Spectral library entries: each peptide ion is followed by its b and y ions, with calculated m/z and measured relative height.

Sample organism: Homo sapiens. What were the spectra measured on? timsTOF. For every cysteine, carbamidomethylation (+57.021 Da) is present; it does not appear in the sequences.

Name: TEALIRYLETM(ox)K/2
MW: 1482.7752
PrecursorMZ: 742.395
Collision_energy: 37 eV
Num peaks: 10
231.098 30 b_2
302.135 68 b_3
415.219 39 b_4
528.303 100 b_5
637.323 19 y_5
847.467 22 b_7
956.487 39 y_7
1069.571 48 y_8
1089.594 23 b_9
1182.655 15 y_9

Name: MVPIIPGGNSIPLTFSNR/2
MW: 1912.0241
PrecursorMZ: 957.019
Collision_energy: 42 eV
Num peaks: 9
328.169 75 b_3
441.253 46 b_4
554.337 91 b_5
834.447 85 y_7
1034.563 100 y_9
1079.592 33 b_11
1289.729 56 b_13
1359.702 68 y_13
1390.776 32 b_14

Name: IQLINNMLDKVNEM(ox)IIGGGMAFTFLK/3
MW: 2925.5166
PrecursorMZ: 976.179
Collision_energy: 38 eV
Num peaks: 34
242.150 48 b_2
260.197 89 y_2
355.234 54 b_3
407.265 44 y_3
468.318 76 b_4
508.313 49 y_4
592.329 71 b_10 2+
655.381 81 y_5
696.404 39 b_6
701.367 100 y_13 2+
726.419 40 y_6
763.406 41 b_13 2+
822.910 52 y_15 2+
827.444 34 b_7
836.923 60 b_14 2+
857.459 39 y_7
893.466 28 b_15 2+
914.480 70 y_8
936.492 54 y_17 2+
950.008 44 b_16 2+
971.502 56 y_9
978.518 94 b_17 2+
1007.029 90 b_18 2+
1028.523 34 y_10
1050.547 91 y_19 2+
1116.067 85 y_20 2+
1136.578 63 b_21 2+
1141.607 43 y_11
1230.110 53 y_22 2+
1254.692 24 y_12
1260.637 59 b_23 2+
1282.719 26 b_11
1286.652 29 y_23 2+
1343.194 35 y_24 2+

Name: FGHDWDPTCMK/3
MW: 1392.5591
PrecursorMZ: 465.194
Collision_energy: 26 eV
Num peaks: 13
278.153 46 y_2
318.646 67 y_5 2+
342.156 22 b_3
376.159 31 y_6 2+
379.648 46 b_6 2+
438.184 20 y_3
457.183 29 b_4
539.232 100 y_4
636.284 53 y_5
643.262 16 b_5
751.311 38 y_6
758.289 59 b_6
1052.418 29 y_8

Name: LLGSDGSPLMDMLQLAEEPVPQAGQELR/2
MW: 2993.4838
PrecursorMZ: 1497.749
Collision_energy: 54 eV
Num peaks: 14
288.203 78 y_2
417.246 35 y_3
602.326 100 y_5
630.309 60 b_7
727.362 56 b_8
801.421 51 y_7
898.474 60 y_8
971.487 74 b_10
1094.595 55 y_10
1223.638 45 y_11
1330.638 63 b_13
1352.680 49 y_12
1423.718 49 y_13
1536.802 64 y_14

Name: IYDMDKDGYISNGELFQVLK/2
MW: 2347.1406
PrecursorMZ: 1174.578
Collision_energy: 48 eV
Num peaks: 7
260.197 91 y_2
392.182 43 b_3
487.324 77 y_4
747.476 77 y_6
938.392 100 b_8
1134.615 59 y_10
1467.784 53 y_13

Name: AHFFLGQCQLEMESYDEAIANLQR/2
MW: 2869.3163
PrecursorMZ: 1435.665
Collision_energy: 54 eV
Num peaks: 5
416.262 63 y_3
601.342 92 y_5
714.426 58 y_6
785.463 77 y_7
914.505 100 y_8

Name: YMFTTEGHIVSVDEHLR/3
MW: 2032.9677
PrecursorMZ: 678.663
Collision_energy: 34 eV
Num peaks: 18
295.111 21 b_2
442.180 45 b_3
484.203 33 b_8 2+
534.296 40 y_9 2+
554.305 30 y_4
602.825 32 y_10 2+
669.331 45 y_5
695.857 34 y_12 2+
746.381 100 y_13 2+
768.400 38 y_6
796.905 88 y_14 2+
855.432 59 y_7
870.439 77 y_15 2+
935.959 19 y_16 2+
954.500 36 y_8
1067.584 14 y_9
1080.482 16 b_9
1204.643 20 y_10

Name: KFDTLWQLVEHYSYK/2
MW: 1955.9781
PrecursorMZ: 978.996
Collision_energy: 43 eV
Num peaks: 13
391.198 71 b_3
397.208 90 y_3
560.271 61 y_4
605.329 70 b_5
697.330 52 y_5
791.409 33 b_6
826.373 100 y_6
925.441 46 y_7
1032.551 52 b_8
1131.620 59 b_9
1166.584 42 y_9
1260.662 79 b_10
1352.663 57 y_10

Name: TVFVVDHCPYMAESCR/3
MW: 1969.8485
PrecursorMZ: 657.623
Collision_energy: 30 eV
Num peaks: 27
311.634 50 y_5 2+
348.192 44 b_3
377.155 65 y_6 2+
422.182 32 y_3
447.260 26 b_4
479.726 28 b_8 2+
507.213 15 y_8 2+
551.224 27 y_4
609.784 17 b_10 2+
622.261 42 y_5
655.757 23 y_10 2+
661.356 29 b_6
710.823 34 b_12 2+
713.271 32 y_11 2+
753.302 26 y_6
762.805 30 y_12 2+
798.414 14 b_7
812.339 34 y_13 2+
885.873 100 y_14 2+
916.365 18 y_7
935.408 35 y_15 2+
958.445 11 b_8
1013.418 40 y_8
1173.449 18 y_9
1218.561 32 b_10
1349.602 14 b_11
1425.534 10 y_11